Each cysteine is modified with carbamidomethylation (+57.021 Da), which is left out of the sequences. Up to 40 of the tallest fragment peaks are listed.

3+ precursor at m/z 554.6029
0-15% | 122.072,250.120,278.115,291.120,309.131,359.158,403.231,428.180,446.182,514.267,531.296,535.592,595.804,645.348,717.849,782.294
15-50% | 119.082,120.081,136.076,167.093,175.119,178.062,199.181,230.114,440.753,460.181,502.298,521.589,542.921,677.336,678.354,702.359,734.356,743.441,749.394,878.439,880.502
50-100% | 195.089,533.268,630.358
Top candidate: GHNYYM(ox)HIQVLDR
Posterior probability: 0.99
Alternatives: none found
Modifications: oxidation on M6
Chemical formula: C73H108N22O21S
Calculated monoisotopic mass: 1660.7780 Da
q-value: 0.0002
Protein match: Fibronectin type-III domain-containing protein (WBGene00107389, A0A8R1UDF7)
Residues: 836-848
Organism: Pristionchus pacificus
Fragment annotation:
m/z 136.076: imm Y
m/z 167.093: a2
m/z 175.119: y1
m/z 195.089: b2
m/z 250.120: int NY-CO
m/z 278.115: int NY
m/z 291.120: b3-H2O
m/z 309.131: b3
m/z 403.231: y3
m/z 440.753: y7 2+
m/z 460.181: b7 2+
m/z 502.298: y4
m/z 514.267: y8 2+
m/z 533.268: prec-CH4SO 3+
m/z 535.592: y12 3+
m/z 595.804: y9 2+
m/z 630.358: y5
m/z 677.336: y10 2+
m/z 702.359: y11-CH4SO 2+
m/z 734.356: y11 2+
m/z 743.441: y6
m/z 782.294: b6
m/z 880.502: y7

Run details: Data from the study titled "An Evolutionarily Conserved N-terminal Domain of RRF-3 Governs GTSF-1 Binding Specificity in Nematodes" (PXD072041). Species in the dataset: Caenorhabditis briggsae and Pristionchus pacificus. Sample details: material: whole animals (gravid adults); genotype: wild type; treatment: IgG control (rabbit IgG); time: adult; extract: immunoprecipitation. Digest: trypsin. MS/MS on Q Exactive Plus, fragmentation by HCD.